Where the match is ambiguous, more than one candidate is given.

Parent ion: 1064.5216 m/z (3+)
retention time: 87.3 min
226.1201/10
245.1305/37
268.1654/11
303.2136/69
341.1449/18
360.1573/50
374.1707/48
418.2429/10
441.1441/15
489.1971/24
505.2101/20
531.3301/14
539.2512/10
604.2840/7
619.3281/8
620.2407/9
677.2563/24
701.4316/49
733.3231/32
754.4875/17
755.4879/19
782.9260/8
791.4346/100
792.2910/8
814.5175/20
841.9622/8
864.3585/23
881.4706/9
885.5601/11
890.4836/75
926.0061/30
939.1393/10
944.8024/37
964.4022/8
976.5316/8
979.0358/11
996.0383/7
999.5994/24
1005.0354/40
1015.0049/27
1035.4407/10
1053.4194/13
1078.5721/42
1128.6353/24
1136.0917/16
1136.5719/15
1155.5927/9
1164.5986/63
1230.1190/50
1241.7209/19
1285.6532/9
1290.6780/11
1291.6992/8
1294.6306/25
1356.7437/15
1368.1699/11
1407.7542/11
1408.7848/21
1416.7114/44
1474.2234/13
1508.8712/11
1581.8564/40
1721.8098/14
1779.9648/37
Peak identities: 303.21 is y2 +KR, 418.24 is y3 +D, 531.33 is y4 +L, 701.43 is y6 +GL, 814.52 is y7 +I, 885.56 is y8 +A, 999.60 is y9 +N, 1128.64 is y10 +E, 1241.72 is y11 +I, 1356.74 is y12 +D, 1581.86 is y14 +PQ, 791.43 is y14(2+), 841.96 is y15(2+) +T, 1779.96 is y16 +P, 890.48 is y16(2+), 926.01 is y17(2+) +A, 976.53 is y18(2+) +T, 1005.04 is y19(2+) +G, 1078.57 is y20(2+) +F, 1136.09 is y21(2+) +D, 1164.60 is y22(2+) +G, 1230.12 is y23(2+) +M, 1294.63 is y24(2+) +E, 1368.17 is y25(2+) +F, 1416.71 is y26(2+) +P, 944.80 is y26(3+), 1474.22 is y27(2+) +D, 245.13 is b2 +ML, 360.16 is b3 +D, 604.28 is b5 +PF, 733.32 is b6 +E, 864.36 is b7 +M, 782.93 is y14-NH3(2+), 881.47 is y16-H2O(2+), 996.04 is y19-H2O(2+), 1155.59 is y22-H2O(2+), 1285.65 is y24-H2O(2+), 226.12 is internal-PQ, 341.14 is internal-PQD, 374.17 is internal-PFE, 489.20 is internal-DPFE, 505.21 is internal-PFEM, 677.26 is internal-PFEMGD
Peptide call: MLDPFEMGDFGTAPTPQDIENAIGLLDKR (prob. 0.99)
Modifications: none
Molecular formula: C140H219N35O46S2
Calculated monoisotopic mass: 3190.5315 Da
Precursor error: +3.6 ppm
Share of listed intensity explained: 82%
Cleavages seen: 24 of 28
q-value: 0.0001
Taxon: Psylliodes chrysocephalus
Observed mass: 3190.543 Da
Stretches of unproven order: M1-L2, P16-Q17, G24-L25, K28-R29

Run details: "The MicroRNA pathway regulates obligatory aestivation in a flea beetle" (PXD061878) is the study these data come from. In terms of species, the sample is from Psylliodes chrysocephalus. Whole bodies of four females pooled, urea/thiourea extraction, chloroform/methanol precipitation, trypsin digestion in RapiGest, C18 StageTip cleanup; nano-LC reversed phase on Q Exactive HF, data-dependent top-10 HCD, label-free quantification in MaxQuant. Sample conditions: material: whole body, adult females (pool of 4). The protein sample was treated with trypsin for digestion. Ions fragmented via HCD.